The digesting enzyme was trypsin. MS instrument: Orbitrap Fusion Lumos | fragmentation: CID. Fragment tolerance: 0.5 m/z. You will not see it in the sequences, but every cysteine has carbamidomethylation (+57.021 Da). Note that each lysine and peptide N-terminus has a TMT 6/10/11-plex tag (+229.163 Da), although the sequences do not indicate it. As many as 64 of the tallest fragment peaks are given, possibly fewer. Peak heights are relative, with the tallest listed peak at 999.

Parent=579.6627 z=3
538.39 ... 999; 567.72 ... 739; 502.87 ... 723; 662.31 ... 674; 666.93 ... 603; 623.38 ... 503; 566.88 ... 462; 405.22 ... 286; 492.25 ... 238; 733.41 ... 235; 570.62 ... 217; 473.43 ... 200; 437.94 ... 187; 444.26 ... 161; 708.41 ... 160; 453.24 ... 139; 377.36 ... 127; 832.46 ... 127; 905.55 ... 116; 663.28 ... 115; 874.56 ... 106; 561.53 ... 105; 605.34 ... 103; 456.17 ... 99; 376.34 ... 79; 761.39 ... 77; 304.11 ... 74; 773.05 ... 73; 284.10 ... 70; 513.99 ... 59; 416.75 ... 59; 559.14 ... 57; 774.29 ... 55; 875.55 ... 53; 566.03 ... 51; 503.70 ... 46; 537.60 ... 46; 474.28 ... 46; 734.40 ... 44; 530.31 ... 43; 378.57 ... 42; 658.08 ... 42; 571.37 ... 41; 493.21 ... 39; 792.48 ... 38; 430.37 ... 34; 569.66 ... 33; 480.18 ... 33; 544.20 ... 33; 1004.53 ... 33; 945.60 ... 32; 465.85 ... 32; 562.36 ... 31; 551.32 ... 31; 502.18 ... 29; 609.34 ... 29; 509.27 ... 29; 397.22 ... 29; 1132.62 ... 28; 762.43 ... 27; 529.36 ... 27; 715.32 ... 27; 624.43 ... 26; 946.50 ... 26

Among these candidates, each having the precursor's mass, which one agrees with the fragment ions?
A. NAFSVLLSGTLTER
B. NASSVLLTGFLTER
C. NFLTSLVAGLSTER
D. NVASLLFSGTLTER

The answer is C. Matching b and y ions: 4 for A, 4 for B, 16 for C and 4 for D.

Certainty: very strong, 99%
Peak assignments:
b8^2+	538.39
y11^2+	567.72
b7^2+	502.87
y6	662.31
b11^2+	666.93
b10^2+	623.38
b9^2+	566.88
y3	405.22
y4	492.25
y7	733.41
y9^2+	473.43
b12-H2O^2+	708.41
b6^2+	453.24
y8	832.46
b6	905.55
y6 iso1	663.28
y5	605.34
y2	304.11
y8^2+	416.75
y7 iso1	734.40
y4 iso1	493.21
b5	792.48
b7	1004.53
y9	945.60
b9	1132.62
b8-H2O^2+	529.36